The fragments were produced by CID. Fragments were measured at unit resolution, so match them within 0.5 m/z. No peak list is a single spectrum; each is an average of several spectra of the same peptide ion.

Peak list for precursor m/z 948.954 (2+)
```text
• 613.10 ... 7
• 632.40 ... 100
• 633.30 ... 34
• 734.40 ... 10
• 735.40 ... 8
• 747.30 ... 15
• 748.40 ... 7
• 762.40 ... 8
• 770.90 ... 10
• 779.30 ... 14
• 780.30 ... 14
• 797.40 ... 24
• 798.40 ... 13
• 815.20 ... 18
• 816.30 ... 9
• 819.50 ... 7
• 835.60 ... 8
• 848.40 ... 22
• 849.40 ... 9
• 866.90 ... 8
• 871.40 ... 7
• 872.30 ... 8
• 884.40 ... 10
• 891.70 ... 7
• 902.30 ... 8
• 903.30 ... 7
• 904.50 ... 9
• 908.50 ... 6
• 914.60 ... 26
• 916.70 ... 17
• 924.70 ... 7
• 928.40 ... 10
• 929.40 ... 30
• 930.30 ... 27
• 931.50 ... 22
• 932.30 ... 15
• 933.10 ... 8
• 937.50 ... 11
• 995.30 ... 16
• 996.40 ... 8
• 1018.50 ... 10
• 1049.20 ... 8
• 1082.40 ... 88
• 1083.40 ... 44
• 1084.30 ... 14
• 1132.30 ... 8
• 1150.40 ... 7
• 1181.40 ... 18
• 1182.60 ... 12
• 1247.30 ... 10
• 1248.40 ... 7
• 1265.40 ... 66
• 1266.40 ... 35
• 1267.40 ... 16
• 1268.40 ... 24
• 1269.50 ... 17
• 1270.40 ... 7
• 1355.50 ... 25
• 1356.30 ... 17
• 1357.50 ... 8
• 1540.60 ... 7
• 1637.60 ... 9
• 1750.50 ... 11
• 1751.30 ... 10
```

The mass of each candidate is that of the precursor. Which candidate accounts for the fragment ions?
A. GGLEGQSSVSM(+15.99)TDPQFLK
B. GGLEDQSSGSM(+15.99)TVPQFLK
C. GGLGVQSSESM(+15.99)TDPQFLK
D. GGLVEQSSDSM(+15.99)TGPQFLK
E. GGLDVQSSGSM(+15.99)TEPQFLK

A: GGLEGQSSVSM(+15.99)TDPQFLK. Matched b and y ions stand at 19 for A, 8 for B, 14 for C, 7 for D and 6 for E.

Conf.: high, 99%
What each peak is: 632.40 [y5], 633.30 [y5 13C], 747.30 [y6], 748.40 [y6 13C], 770.90 [y14++], 797.40 [b9-H2O], 798.40 [b9-H2O 13C], 815.20 [b9], 816.30 [b9 13C], 835.60 [y15++], 848.40 [y7], 849.40 [y7 13C], 884.40 [b10-H2O], 891.70 [y16++], 902.30 [b10], 995.30 [y8], 996.40 [y8 13C], 1049.20 [b11], 1082.40 [y9], 1083.40 [y9 13C], 1132.30 [b12-H2O], 1150.40 [b12], 1181.40 [y10], 1182.60 [y10 13C], 1247.30 [b13-H2O], 1265.40 [b13], 1266.40 [b13 13C], 1268.40 [y11], 1269.50 [y11 13C], 1355.50 [y12], 1356.30 [y12 13C], 1540.60 [y14], 1637.60 [b16], 1750.50 [b17], 1751.30 [b17 13C]